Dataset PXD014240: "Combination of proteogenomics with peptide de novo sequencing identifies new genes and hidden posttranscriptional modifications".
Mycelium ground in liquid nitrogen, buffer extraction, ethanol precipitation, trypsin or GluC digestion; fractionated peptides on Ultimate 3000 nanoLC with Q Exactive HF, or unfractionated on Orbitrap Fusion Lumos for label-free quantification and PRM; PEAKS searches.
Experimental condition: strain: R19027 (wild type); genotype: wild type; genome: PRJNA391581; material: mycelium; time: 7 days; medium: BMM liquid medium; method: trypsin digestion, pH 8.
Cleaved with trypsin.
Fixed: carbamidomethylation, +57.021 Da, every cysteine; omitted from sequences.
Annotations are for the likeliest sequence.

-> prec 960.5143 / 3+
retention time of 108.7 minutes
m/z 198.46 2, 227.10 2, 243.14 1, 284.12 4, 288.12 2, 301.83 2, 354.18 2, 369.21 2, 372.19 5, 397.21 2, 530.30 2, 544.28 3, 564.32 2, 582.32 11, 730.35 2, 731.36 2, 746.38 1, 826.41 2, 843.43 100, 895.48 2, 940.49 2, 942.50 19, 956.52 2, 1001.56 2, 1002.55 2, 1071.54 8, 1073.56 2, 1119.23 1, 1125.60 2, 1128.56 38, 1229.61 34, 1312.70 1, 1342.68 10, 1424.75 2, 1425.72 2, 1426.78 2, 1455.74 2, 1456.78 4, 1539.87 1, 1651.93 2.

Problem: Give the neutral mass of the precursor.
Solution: 2878.521 Da, the result of (m/z minus 1.00728) times 3.

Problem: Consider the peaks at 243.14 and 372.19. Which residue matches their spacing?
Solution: For a gap of 129.05, the match is glutamate (E), with residue mass 129.04.

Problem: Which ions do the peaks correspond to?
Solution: 530.30 y4 | 746.38 y6 +SE | 843.43 y7 +P | 942.50 y8 +V | 1071.54 y9 +E | 1128.56 y10 +G | 1229.61 y11 +T | 1342.68 y12 +L | 243.14 b3 +GGK | 372.19 b4 +E | 582.32 b6 +PL | 1125.60 b11 | 1424.75 b13 +WL | 826.41 y7-NH3 | 354.18 b4-H2O | 564.32 b6-H2O | 227.10 EP internal | 284.12 PEG internal | 288.12 TGE internal | 397.21 LPEG internal | 544.28 PEGLF internal

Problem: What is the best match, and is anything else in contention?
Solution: GGKEPLPEGLFWLLLTGEVPSEQQVR
Reliability: 99%

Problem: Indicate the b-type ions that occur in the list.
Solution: b3, b4, b6, b11 and b13.

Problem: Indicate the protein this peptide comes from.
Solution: Citrate synthase (SMACR_02401, A0A8S8ZFM5), residues 115 to 140.

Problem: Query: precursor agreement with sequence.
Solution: Taking 960.5149 as the calculated m/z, the error equals -0.6 ppm.